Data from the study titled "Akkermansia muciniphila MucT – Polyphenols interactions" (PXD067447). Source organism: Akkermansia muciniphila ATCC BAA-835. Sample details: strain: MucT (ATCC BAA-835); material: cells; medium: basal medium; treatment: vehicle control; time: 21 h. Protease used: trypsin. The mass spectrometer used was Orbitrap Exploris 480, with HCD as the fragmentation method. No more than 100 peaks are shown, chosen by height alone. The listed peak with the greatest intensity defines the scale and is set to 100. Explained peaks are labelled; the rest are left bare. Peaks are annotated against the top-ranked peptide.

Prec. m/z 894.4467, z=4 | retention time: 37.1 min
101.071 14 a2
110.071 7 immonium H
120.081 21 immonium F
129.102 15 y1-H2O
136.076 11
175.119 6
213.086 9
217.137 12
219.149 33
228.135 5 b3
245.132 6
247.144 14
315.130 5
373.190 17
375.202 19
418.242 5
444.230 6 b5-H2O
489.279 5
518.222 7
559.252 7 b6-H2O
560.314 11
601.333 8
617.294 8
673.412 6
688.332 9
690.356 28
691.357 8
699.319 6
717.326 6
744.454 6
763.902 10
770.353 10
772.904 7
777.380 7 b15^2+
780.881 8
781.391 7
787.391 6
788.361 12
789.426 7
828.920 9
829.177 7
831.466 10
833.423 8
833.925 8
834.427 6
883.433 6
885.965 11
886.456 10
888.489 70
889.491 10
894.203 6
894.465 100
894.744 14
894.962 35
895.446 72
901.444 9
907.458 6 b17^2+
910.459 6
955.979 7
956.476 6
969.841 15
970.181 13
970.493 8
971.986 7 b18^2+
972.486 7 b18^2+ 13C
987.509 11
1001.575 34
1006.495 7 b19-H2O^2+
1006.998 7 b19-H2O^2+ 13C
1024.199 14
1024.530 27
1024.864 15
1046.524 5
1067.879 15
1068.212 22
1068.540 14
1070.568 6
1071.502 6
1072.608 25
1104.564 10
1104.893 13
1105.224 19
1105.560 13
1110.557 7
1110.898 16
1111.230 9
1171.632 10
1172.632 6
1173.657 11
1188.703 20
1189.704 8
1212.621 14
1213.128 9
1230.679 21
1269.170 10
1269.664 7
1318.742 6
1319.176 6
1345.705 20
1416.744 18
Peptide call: AGVHPDMMSFRGPAVIFESQEEAC[Propionamide]EGILAGKVK [30%]
Precursor neutral mass: 3573.758 Da